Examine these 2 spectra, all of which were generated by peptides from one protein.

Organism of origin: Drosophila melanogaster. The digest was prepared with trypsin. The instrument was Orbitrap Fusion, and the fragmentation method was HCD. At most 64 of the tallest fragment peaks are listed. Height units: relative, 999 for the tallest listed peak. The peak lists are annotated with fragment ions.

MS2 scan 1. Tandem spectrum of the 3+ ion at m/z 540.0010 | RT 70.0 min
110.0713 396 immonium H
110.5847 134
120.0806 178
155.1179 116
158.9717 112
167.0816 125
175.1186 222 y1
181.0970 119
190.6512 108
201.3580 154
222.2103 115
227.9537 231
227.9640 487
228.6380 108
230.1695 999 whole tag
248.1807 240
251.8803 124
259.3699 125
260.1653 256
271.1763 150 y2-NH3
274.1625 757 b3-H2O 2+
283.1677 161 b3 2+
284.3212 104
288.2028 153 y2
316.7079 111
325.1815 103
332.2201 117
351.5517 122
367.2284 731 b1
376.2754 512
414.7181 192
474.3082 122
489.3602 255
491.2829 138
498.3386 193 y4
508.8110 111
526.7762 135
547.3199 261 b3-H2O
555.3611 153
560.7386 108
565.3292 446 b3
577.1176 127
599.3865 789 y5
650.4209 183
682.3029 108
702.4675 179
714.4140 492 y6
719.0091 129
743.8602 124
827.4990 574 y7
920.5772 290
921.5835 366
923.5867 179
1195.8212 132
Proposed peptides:
1. [+229.1629]-HPTIILDTPILR - 99%

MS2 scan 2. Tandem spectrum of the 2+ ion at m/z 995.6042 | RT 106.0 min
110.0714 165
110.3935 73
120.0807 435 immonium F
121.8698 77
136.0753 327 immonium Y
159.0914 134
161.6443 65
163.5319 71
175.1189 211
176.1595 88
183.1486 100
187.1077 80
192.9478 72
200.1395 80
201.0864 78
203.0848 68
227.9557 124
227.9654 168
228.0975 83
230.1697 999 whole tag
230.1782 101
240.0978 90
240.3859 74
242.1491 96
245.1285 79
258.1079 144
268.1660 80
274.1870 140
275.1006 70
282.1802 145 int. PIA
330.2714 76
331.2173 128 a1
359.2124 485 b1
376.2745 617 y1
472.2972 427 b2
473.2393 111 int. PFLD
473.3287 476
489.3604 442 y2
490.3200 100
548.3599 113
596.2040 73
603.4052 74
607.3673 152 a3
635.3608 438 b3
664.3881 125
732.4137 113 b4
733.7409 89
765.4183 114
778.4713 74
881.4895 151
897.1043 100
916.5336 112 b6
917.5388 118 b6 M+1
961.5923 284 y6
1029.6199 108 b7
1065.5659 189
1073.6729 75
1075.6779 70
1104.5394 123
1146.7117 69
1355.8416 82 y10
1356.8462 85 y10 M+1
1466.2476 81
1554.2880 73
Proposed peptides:
1. [+229.1629]-ELYPIALPFLDIK[+229.1629] - 99%

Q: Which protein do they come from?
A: Insulin-degrading enzyme (Ide, P22817).

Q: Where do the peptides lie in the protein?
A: HPTIILDTPILR (520-531), ELYPIALPFLDIK (970-982).

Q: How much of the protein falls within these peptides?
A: covered=25; length=990 residues; coverage=3%